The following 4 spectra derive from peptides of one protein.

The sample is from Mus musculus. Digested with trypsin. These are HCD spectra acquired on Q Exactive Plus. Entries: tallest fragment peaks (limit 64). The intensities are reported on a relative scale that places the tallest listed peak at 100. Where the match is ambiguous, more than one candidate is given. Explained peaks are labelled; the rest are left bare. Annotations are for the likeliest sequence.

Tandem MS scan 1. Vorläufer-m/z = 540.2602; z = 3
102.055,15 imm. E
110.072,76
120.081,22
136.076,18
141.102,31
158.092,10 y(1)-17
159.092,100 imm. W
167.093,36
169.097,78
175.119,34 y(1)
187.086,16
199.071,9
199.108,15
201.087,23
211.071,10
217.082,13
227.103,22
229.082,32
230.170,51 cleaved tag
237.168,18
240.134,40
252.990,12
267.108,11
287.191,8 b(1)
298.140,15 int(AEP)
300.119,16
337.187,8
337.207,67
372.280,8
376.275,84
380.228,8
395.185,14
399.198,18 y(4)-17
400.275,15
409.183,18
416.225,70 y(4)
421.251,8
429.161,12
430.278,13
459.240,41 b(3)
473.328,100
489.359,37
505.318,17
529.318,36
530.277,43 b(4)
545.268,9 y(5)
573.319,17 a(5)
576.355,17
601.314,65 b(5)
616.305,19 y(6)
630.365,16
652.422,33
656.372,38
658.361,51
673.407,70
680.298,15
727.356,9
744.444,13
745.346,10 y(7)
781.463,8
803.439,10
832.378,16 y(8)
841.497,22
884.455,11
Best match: (tmt)-GGDAAWSEAEPGSR
Conf.: 99%
Lower-ranked matches: -

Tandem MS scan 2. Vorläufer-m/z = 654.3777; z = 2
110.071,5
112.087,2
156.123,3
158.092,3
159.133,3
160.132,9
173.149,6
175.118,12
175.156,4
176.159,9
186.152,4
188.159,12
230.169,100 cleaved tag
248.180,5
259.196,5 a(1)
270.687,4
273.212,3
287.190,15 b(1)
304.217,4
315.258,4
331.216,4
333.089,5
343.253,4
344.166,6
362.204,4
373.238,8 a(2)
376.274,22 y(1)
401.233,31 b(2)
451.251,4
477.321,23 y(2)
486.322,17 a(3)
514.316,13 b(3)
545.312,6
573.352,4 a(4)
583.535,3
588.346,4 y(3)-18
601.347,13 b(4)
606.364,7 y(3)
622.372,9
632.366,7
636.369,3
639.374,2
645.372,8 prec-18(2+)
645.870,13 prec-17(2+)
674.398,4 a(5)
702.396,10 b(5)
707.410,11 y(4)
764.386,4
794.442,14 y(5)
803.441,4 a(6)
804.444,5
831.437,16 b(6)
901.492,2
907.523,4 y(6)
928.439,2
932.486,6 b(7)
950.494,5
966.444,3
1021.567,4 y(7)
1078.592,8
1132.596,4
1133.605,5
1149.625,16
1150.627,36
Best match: (tmt)-GNLSTETK(tmt)
Conf.: 99%
Lower-ranked matches: -

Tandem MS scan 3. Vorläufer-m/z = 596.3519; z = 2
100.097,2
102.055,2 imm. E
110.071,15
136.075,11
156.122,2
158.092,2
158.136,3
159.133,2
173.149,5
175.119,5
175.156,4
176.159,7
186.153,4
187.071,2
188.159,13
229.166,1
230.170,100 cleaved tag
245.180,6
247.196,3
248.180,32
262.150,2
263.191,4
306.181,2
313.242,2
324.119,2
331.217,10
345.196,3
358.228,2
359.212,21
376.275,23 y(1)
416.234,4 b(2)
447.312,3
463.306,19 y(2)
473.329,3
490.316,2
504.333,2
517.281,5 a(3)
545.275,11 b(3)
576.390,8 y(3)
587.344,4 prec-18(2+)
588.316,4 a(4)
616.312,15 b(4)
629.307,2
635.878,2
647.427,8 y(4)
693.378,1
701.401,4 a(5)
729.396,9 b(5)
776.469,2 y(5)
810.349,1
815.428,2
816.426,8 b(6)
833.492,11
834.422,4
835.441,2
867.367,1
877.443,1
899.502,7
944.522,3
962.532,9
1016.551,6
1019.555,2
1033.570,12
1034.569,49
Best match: (tmt)-ADEALSK(tmt)
Conf.: 98%
Lower-ranked matches: -

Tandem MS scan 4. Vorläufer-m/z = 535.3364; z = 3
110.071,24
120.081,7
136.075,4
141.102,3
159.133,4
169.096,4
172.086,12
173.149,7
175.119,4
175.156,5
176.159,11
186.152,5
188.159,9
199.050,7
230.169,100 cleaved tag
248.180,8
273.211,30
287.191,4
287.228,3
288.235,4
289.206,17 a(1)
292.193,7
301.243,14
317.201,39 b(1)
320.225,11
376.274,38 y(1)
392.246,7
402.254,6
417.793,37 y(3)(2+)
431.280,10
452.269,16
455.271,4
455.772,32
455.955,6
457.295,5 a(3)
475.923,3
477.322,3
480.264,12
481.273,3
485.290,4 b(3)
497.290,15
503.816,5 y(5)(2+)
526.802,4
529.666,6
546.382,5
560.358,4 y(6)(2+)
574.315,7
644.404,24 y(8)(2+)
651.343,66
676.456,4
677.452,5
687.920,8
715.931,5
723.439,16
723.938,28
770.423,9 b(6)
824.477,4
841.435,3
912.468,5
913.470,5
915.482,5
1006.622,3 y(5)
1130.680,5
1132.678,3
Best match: (tmt)-SPALGDTK(tmt)K(tmt)
Conf.: 99%
Lower-ranked matches: -

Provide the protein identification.
DNA mismatch repair protein Msh6 (Msh6, P54276).

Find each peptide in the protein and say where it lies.
SPALGDTKK (14-22), GGDAAWSEAEPGSR (42-55), ADEALSK (179-185), GNLSTETK (598-605).

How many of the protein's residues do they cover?
In residues: 38 of 1358, or 3%.